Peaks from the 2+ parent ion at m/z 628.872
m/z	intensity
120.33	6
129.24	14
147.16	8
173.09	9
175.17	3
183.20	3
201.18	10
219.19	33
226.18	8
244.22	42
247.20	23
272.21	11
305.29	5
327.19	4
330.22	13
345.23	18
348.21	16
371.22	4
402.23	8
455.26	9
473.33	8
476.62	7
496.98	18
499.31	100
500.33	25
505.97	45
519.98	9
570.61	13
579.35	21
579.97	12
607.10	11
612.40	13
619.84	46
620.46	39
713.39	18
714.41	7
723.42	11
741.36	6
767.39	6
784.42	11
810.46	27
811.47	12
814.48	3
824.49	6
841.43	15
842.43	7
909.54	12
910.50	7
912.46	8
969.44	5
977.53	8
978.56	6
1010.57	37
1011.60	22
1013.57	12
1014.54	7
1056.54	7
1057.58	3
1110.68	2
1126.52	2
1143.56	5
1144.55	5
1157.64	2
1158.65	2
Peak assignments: 147.16: y1, 219.19: a2, 226.18: y2-H2O, 244.22: y2, 247.20: b2, 327.19: y3-H2O, 330.22: b3-H2O, 345.23: y3, 348.21: b3, 455.26: y4-H2O or y8^2+, 473.33: y4, 496.98: y9-H2O^2+, 505.97: y9^2+, 579.35: y10^2+, 619.84: parent-H2O^2+, 723.42: y6, 767.39: b7-NH3, 784.42: b7, 810.46: y7, 811.47: y7 M+1, 909.54: y8, 910.50: y8 M+1, 912.46: b8, 1010.57: y9, 1011.60: y9 M+1, 1013.57: b9, 1014.54: b9 M+1, 1110.68: b10, 1157.64: y10, 1158.65: y10 M+1
Candidate: VFTVSHIKTPK
Posterior probability: 0.99
Mods: none; Calculated mass: 1255.7289 Da; Explained intensity: 55%; Backbone bonds with an ion: 9 of 10; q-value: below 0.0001; Organism: Mus musculus; Precursor neutral mass: 1255.729 Da

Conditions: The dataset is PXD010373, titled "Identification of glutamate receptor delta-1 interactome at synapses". Species: Mus musculus. Proteolysis was carried out with trypsin. Peptides were fragmented with HCD and the spectra were recorded on Orbitrap Fusion Lumos. Fragment masses are of low resolution, good to about 0.5 m/z.